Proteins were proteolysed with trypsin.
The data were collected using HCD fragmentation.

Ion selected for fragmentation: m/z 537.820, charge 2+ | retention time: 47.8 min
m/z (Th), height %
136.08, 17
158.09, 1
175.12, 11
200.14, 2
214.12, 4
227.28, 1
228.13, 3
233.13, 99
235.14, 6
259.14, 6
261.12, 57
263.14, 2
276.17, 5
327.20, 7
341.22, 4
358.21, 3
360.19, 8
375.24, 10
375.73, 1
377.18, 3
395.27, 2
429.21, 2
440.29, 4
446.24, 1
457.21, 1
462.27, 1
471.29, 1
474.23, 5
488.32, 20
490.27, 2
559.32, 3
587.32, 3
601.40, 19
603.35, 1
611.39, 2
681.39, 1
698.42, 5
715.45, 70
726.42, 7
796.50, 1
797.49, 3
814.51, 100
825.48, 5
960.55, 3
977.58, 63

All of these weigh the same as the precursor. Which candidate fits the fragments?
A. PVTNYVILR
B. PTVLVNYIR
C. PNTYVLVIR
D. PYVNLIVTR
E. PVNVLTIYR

Best fit: D
Ion matches (b and y): 2 for A, 2 for B, 2 for C, 12 for D and 2 for E.

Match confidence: 0.99
Assigned peaks: 814.51 -> y_7 | 233.13 -> a_2 | 715.45 -> y_6 | 977.58 -> y_8 | 261.12 -> b_2 | 488.32 -> y_4 | 601.40 -> y_5 | 136.08 -> Y immonium | 175.12 -> y_1 | 375.24 -> y_3 | 360.19 -> b_3 | 327.20 -> int. VNL | 235.14 -> int. YV-CO | 259.14 -> y_2-NH3 | 698.42 -> y_6-NH3 | 474.23 -> b_4 | 276.17 -> y_2 | 341.22 -> int. NLI | 214.12 -> int. VN | 440.29 -> int. VNLI | 228.13 -> int. NL | 797.49 -> y_7-NH3 | 377.18 -> int. YVN | 358.21 -> y_3-NH3 | 587.32 -> b_5 | 960.55 -> y_8-NH3 | 559.32 -> a_5 | 263.14 -> int. YV | 200.14 -> int. NL-CO | 490.27 -> int. YVNL | 158.09 -> y_1-NH3 | 457.21 -> b_4-NH3 | 446.24 -> a_4 | 471.29 -> y_4-NH3 | 796.50 -> y_7-H2O